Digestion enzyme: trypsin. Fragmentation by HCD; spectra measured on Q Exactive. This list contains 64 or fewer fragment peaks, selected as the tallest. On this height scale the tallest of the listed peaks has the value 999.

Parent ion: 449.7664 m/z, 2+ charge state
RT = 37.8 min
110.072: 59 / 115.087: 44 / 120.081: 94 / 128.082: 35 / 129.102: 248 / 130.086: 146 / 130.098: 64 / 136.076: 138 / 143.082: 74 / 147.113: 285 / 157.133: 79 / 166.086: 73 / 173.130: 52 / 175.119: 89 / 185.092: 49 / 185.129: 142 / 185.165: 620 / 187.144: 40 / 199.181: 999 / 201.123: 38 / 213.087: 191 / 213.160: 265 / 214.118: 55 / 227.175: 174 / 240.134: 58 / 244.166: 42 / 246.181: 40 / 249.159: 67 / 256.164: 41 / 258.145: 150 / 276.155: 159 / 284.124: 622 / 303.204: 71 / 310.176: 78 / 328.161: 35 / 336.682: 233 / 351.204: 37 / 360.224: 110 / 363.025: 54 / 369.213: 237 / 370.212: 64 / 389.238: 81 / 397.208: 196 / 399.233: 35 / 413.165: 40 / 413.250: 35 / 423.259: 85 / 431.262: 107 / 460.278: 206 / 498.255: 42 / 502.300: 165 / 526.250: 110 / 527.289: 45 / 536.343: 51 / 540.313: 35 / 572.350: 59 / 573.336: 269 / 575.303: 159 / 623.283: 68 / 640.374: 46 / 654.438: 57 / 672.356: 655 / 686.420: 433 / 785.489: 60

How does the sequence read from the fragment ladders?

The neutral mass is 897.518 Da for the 2+ precursor at m/z 449.7664.

y series | from C-terminus | start H2O + H+ (19.018):
y1 147.113: +128.095 = K
y2 276.155: +129.042 = E
y3 389.238: +113.083 = L/I
y4 460.278: +71.040 = A
y5 575.303: +115.025 = D
y6 672.356: +97.053 = P
Step from the final y ion to the whole peptide (MH+): 226.17 = possibly L/I + L/I

Putting the steps together: <226.17>PDALEK. This is not a full sequence. I and L are not distinguished.

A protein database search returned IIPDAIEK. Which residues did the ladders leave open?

Gap 226.17 -> II (226.168)
The peptide's calculated mass is 897.517 Da.

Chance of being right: 99%
Fragment annotation:
m/z 129.102: y1-H2O
m/z 130.086: y1-NH3
m/z 147.113: y1
m/z 199.181: a2
m/z 227.175: b2
m/z 258.145: y2-H2O
m/z 276.155: y2
m/z 284.124: internal PDA
m/z 336.682: y6 2+
m/z 389.238: y3
m/z 397.208: internal IPDA
m/z 460.278: y4
m/z 526.250: internal PDAIE
m/z 575.303: y5
m/z 672.356: y6